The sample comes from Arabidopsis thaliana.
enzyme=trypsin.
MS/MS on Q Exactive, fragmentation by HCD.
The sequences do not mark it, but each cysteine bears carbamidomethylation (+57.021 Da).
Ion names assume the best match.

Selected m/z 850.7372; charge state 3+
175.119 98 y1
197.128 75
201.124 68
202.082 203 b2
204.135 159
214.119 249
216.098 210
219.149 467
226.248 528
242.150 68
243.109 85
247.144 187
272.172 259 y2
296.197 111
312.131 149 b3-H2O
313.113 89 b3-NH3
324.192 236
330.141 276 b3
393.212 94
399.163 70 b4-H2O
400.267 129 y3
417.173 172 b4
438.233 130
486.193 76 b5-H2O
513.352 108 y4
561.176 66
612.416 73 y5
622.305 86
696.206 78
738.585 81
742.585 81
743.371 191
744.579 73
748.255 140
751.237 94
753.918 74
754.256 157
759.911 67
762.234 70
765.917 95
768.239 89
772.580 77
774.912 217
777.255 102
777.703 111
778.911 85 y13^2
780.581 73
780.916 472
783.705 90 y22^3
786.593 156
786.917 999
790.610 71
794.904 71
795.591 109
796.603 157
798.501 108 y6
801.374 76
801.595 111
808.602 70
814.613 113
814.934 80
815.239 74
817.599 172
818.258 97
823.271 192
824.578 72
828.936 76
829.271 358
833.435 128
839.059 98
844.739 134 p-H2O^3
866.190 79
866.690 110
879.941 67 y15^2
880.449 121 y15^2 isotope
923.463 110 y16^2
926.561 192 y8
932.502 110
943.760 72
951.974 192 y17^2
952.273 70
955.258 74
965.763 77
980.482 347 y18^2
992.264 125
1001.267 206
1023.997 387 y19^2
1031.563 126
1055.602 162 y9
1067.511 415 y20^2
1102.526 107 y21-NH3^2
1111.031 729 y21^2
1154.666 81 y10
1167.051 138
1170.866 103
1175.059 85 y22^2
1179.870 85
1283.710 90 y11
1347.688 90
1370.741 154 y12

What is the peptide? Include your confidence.
1) NSQSSSGGSSDWSEVEGAWVLKPR, 99%